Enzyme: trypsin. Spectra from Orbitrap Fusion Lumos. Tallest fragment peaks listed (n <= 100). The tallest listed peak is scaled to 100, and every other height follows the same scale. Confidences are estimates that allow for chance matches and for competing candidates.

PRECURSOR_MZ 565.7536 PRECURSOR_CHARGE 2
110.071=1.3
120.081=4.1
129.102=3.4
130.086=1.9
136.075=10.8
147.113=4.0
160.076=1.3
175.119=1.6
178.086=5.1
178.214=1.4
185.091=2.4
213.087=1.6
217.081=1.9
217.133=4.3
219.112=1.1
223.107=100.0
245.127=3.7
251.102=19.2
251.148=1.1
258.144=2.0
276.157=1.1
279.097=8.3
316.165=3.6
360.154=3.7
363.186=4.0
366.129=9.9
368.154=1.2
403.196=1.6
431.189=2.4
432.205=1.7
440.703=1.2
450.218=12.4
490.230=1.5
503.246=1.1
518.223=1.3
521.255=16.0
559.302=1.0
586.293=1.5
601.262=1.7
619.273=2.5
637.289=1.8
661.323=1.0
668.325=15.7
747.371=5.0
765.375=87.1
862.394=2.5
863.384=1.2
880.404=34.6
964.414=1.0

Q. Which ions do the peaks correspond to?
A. 120.081 -> immonium F, 129.102 -> y1-18, 130.086 -> y1-17, 136.075 -> immonium Y, 147.113 -> y1, 185.091 -> int(DP-28), 213.087 -> int(DP), 217.081 -> int(SE), 217.133 -> int(PF-28), 219.112 -> int(FA), 223.107 -> a2, 245.127 -> int(PF), 251.102 -> b2, 258.144 -> y2-18, 276.157 -> y2, 279.097 -> int(YD), 316.165 -> int(PFA), 360.154 -> int(DPF), 363.186 -> y3, 366.129 -> b3, 403.196 -> int(PFAS), 431.189 -> int(DPFA), 432.205 -> y4-18, 440.703 -> y8(2+), 450.218 -> y4, 490.230 -> int(PFASS), 503.246 -> y5-18, 521.255 -> y5, 619.273 -> int(PFASSE), 668.325 -> y6, 747.371 -> y7-18, 765.375 -> y7, 862.394 -> y8-18, 863.384 -> y8-17, 880.404 -> y8

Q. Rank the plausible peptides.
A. SYDPFASSEK [0.99]

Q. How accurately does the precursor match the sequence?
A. With a calculated m/z of 565.7537, the error comes to -0.1 ppm.